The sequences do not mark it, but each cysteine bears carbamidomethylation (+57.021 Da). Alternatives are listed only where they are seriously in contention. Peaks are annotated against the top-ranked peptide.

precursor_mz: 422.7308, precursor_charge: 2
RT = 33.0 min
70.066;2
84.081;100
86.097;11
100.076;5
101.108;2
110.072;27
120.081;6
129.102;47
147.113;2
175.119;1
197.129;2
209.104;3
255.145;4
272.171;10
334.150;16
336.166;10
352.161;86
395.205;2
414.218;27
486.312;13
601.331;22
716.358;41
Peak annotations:
mz,ion
175.12,y1 +R
272.17,y2 +P
601.33,y5 +DTI
716.36,y6 +D
255.15,y2-NH3
101.11,a1
414.22,precursor-NH3++
70.07,immonium P
84.08,immonium K-NH3
86.10,immonium L/I
First choice: KDDTIPR, probability 75%; alternatively KDDTLPR, probability 25%
Leucine and isoleucine cannot be told apart here.

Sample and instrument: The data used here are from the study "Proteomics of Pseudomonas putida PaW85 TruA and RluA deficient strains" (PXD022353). The sample was prepared from Pseudomonas putida KT2440. Sample conditions: strain: PaW85 (KT2440 isogenic); material: whole cells; genotype: wild type; medium: M9 glucose + casamino acids; time: mid-log phase. The peptides come from proteins digested with trypsin. Instrument | LTQ Orbitrap XL.